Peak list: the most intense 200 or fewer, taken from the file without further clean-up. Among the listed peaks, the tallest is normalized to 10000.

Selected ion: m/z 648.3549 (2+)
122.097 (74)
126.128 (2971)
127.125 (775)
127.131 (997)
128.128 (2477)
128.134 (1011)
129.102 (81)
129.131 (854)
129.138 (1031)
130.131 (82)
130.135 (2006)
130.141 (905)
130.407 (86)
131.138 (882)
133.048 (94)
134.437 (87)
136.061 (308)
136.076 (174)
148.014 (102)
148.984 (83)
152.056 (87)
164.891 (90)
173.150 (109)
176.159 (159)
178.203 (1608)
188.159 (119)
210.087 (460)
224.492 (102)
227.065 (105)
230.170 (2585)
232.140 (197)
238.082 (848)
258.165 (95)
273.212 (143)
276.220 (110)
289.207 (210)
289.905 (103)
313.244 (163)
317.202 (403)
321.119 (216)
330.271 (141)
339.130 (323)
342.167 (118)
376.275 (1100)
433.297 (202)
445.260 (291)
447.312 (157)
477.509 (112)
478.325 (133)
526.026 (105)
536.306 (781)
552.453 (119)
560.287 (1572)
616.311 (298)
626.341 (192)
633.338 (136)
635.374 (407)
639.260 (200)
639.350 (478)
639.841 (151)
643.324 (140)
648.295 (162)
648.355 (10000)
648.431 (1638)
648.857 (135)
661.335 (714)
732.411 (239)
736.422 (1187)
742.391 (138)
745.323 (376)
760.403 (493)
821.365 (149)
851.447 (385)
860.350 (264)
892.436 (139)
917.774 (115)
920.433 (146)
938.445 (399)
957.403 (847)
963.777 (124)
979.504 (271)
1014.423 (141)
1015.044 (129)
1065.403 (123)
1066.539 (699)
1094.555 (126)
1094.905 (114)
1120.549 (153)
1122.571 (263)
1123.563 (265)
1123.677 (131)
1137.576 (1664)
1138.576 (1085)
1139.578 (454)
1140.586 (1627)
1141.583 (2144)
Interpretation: (tmt)-SQDTVC(cam)K(tmt) [confident, 99%]
Matched intensity: 63% | Protein: Tumor necrosis factor receptor superfamily member 3 (Ltbr, P50284) | Precursor neutral mass: 1294.695 Da
Interpreted peaks: 376.28 -> y1, 536.31 -> y2, 635.37 -> y3, 736.42 -> y4, 851.45 -> y5, 979.50 -> y6, 317.20 -> b1, 445.26 -> b2, 560.29 -> b3, 661.34 -> b4, 760.40 -> b5, 920.43 -> b6, 643.32 -> b4-H2O, 742.39 -> b5-H2O, 289.21 -> a1, 633.34 -> a4, 732.41 -> a5, 892.44 -> a6, 639.35 -> precursor-H2O++, 639.84 -> precursor-NH3++, 648.36 -> precursor++, 230.17 -> cleaved tag, 126.13 -> reporter ion, 127.13 -> reporter ion, 127.13 -> reporter ion, 128.13 -> reporter ion, 128.13 -> reporter ion, 129.13 -> reporter ion, 129.14 -> reporter ion, 130.13 -> reporter ion, 130.14 -> reporter ion, 130.14 -> reporter ion, 131.14 -> reporter ion, 648.86 -> precursor++ 13C

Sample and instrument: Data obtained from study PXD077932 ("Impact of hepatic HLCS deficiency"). The biological material was derived from Mus musculus. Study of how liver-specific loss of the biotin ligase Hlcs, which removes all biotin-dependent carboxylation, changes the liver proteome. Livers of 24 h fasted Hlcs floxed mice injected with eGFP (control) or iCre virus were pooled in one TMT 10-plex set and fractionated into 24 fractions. Conditions of this sample: run type: fraction series; material: liver; genotype: Hlcs floxed; time: 24 h fasted; tmt mix: eGFP-injected control and iCre-injected Hlcs liver knockout; fraction: 17. Protein digestion was performed with trypsin. Precursors were fragmented using HCD; instrument: Orbitrap Fusion Lumos.